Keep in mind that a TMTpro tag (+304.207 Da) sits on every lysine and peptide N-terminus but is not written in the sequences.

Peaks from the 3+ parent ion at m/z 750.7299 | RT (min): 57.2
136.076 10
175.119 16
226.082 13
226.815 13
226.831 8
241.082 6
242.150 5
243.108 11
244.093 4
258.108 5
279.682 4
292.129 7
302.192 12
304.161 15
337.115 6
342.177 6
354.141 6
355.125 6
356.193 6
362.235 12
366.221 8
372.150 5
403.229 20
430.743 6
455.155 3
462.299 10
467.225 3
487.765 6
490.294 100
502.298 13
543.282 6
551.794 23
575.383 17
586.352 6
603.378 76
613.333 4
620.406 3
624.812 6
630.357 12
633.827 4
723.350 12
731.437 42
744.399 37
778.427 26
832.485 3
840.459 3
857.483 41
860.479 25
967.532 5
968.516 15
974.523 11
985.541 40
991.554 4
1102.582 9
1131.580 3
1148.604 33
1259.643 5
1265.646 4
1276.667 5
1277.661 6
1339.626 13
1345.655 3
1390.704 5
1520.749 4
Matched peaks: 175.119 = y1; 304.161 = y2; 403.229 = y3; 502.298 = y4; 630.357 = y5; 744.399 = y6; 857.483 = y7; 985.541 = y8; 1148.604 = y9; 1276.667 = y10; 1390.704 = y11; 362.235 = b1; 490.294 = b2; 603.378 = b3; 731.437 = b4; 860.479 = b5; 974.523 = b6; 1102.582 = b7; 1265.646 = b8; 613.333 = y5-NH3; 840.459 = y7-NH3; 967.532 = y8-H2O; 968.516 = y8-NH3; 1131.580 = y9-NH3; 1259.643 = y10-NH3; 586.352 = b3-NH3; 462.299 = a2; 575.383 = a3; 832.485 = a5; 226.082 = int. EN-H2O; 242.150 = int. QI; 243.108 = int. NQ; 244.093 = int. EN; 258.108 = int. QE; 292.129 = int. QY; 342.177 = int. NQV; 354.141 = int. QEN-H2O; 356.193 = int. QLN; 372.150 = int. QEN; 136.076 = imm Y; 1277.661 = y10 isotope
Call: GQIQENQYQLNQVVER
Estimated confidence: very high, 99%
Modified residues: only the fixed ones
Chemical formula: C90[13C]7H157N27[15N]2O32
Monoisotopic mass: 2249.1725 Da
Precursor error: -2.1 ppm
Share of listed intensity explained: 78%
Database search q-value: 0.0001
Observed mass: 2249.168 Da
Order not shown by the fragments: none

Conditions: The enzyme used for digestion was trypsin. The experiment used Orbitrap Fusion Lumos as its mass spectrometer.